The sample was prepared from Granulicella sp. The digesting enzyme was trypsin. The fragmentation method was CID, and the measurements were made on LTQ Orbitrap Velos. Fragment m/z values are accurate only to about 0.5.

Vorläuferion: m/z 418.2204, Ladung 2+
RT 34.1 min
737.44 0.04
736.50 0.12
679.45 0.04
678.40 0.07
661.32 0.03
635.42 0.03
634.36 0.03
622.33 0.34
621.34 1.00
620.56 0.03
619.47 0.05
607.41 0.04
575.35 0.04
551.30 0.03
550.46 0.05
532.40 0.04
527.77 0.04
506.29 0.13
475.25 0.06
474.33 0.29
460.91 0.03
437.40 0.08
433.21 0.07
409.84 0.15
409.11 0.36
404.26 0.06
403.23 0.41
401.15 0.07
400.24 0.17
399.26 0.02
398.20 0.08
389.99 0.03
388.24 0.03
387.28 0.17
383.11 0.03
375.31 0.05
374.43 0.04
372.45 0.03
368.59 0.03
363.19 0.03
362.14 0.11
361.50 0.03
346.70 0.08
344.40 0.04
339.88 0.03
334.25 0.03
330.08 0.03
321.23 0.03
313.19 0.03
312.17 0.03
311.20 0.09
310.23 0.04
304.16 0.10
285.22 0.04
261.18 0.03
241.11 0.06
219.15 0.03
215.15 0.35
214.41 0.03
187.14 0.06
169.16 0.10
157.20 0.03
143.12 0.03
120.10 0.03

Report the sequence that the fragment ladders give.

Precursor m/z 418.2204 at 2+ works out to 834.426 Da neutral mass.

y fragments, read from the C-terminus, starting with one water and one proton (19.018):
y2 304.16: +285.14 = a gap that could be E + R, or V + W
y3 403.23: +99.07 = V
y4 474.33: +71.10 = A
y5 621.34: +147.01 = F
y6 736.50: +115.16 = D
From the last y ion to the intact peptide (MH+): 98.93 = V

Take a proton (1.007) as the start and read the b series from the N-terminus:
b2 215.15: +214.14 = a gap that could be D + V, or L/I + T
b3 362.14: +146.99 = F
b4 433.21: +71.07 = A
b5 532.40: +99.19 = V
b6 661.32: +128.92 = E
MH+ minus water minus the last b ion: 156.10 = R

VDFAVER is the matched peptide, and its calculated mass is 834.424 Da.

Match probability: 99%
Interpreted peaks:
mz,ion
120.10,imm. F
187.14,a2
215.15,b2
304.16,y2
311.20,y5(2+)
334.25,a3
362.14,b3
363.19,b3 13C
403.23,y3
404.26,y3 13C
409.11,precursor-H2O(2+)
433.21,b4
474.33,y4
475.25,y4 13C
532.40,b5
621.34,y5
622.33,y5 13C
661.32,b6
736.50,y6
737.44,y6 13C